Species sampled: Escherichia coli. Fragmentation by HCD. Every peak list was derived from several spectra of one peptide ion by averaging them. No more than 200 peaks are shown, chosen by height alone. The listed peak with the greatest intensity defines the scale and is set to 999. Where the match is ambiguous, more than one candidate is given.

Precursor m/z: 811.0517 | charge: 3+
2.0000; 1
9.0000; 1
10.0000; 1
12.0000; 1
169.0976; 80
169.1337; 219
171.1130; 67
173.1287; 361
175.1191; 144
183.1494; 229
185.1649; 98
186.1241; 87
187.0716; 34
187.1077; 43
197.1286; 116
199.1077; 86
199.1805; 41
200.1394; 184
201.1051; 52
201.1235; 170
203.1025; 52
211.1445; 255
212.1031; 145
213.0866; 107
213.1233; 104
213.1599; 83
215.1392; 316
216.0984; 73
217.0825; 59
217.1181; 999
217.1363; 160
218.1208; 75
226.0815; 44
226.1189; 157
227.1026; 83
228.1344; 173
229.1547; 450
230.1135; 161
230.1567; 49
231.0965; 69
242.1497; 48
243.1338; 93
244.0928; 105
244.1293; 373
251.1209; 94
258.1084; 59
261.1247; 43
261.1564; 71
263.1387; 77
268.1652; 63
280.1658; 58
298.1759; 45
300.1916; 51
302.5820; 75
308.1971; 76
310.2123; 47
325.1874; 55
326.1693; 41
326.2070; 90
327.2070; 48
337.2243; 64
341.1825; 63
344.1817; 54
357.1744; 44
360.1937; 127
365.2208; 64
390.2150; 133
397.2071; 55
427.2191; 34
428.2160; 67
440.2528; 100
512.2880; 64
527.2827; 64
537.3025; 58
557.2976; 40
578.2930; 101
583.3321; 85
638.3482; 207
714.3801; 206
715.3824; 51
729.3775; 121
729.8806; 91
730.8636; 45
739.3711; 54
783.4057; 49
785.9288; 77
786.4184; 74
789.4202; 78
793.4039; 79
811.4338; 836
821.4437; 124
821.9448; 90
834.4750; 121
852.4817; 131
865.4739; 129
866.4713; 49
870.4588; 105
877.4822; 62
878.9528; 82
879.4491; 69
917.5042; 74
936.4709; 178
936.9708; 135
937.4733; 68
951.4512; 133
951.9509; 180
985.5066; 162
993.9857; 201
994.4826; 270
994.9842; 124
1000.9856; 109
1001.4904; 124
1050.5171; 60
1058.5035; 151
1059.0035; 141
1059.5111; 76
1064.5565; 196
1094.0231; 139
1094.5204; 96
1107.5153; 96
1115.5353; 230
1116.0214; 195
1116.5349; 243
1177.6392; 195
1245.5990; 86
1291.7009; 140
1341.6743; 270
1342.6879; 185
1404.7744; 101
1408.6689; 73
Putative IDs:
#1 SLN[Deamidated]EDDDALMLEVAAEATRNPR (99%)
Modifications: deamidation on N3
Formula: C99H163N29O40S
Theoretical neutral mass: 2430.1333 Da
Share of listed intensity explained: 22%
Backbone bonds with an ion: 10 of 21
Interpreted peaks:
a2: 173.1287
y18 2+ isotope: 994.4826
y20 2+ isotope: 1116.5349
y18 2+: 993.9857
y20 2+: 1116.0214
y17 2+: 936.4709
b2: 201.1235
y9: 985.5066
y19 2+: 1058.5035
y1: 175.1191
y19 2+ isotope: 1059.0035
y17 2+ isotope: 936.9708
y15 2+: 821.4437
y18 2+ 2nd isotope: 994.9842
y13 2+: 729.3775
y16-NH3 2+: 870.4588
y20-NH3 2+: 1107.5153
y13 2+ isotope: 729.8806
y15 2+ isotope: 821.9448
y16 2+: 878.9528
y14 2+: 785.9288
y19 2+ 2nd isotope: 1059.5111
y14 2+ isotope: 786.4184
y16 2+ isotope: 879.4491
y17 2+ 2nd isotope: 937.4733